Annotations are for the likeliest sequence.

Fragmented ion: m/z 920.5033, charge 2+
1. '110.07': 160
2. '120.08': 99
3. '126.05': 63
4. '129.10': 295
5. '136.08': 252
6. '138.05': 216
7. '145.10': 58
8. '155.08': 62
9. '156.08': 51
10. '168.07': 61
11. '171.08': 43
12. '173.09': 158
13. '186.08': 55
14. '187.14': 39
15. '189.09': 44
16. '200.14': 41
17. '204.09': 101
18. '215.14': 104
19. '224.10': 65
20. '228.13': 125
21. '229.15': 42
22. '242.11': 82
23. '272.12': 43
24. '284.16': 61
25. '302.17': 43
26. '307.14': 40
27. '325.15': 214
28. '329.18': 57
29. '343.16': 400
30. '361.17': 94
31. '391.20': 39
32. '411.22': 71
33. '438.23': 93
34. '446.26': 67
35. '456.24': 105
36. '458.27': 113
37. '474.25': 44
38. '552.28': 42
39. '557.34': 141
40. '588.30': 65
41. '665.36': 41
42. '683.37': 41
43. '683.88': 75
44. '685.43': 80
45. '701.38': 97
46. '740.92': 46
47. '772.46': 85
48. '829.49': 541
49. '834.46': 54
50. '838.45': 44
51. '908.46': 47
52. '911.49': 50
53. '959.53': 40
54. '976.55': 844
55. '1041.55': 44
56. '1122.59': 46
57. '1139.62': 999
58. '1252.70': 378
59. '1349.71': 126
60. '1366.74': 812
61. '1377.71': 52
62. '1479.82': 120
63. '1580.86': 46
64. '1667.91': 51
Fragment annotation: 1139.62 = y10+ | 976.55 = y9+ | 1366.74 = y12+ | 829.49 = y8+ | 343.16 = b4-H2O+ | 1252.70 = y11+ | 136.08 = imm Y | 173.09 = b2+ | 557.34 = y5+ | 1349.71 = y12-NH3+ | 228.13 = int IN | 1479.82 = y13+ | 458.27 = y4+ | 456.24 = b5-H2O+ | 215.14 = y2+ | 120.08 = imm F | 701.38 = b7+ | 361.17 = b4+ | 772.46 = y7+ | 242.11 = b3-H2O+ | 685.43 = y6+ | 683.88 = y12++ | 446.26 = a5+ | 588.30 = b6+ | 155.08 = b2-H2O+ | 284.16 = y3-H2O+ | 145.10 = a2+ | 329.18 = int TIN | 834.46 = y15++ | 1667.91 = y15+ | 911.49 = precursor-H2O++ | 1122.59 = y10-NH3+ | 189.09 = int TS | 474.25 = b5+ | 302.17 = y3+ | 171.08 = int TS-H2O | 200.14 = int IN-CO | 683.37 = b7-H2O+ | 959.53 = y9-NH3+ | 391.20 = int NLY
Interpretation: ATSTINLYFGSKVRSPV (confidence 99%)
Chemical formula: C83H134N22O25
Backbone bonds with an ion: 13 of 16
Residues the ladder does not order: A1-T2, S3-T4, P16-V17

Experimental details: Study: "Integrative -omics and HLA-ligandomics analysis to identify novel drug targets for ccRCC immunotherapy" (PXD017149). Species sampled: Homo sapiens. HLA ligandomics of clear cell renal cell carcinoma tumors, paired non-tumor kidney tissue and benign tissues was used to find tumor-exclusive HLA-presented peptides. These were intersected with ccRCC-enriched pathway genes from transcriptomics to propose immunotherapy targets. Protease digestion: not performed. Instrument: LTQ Orbitrap, HCD.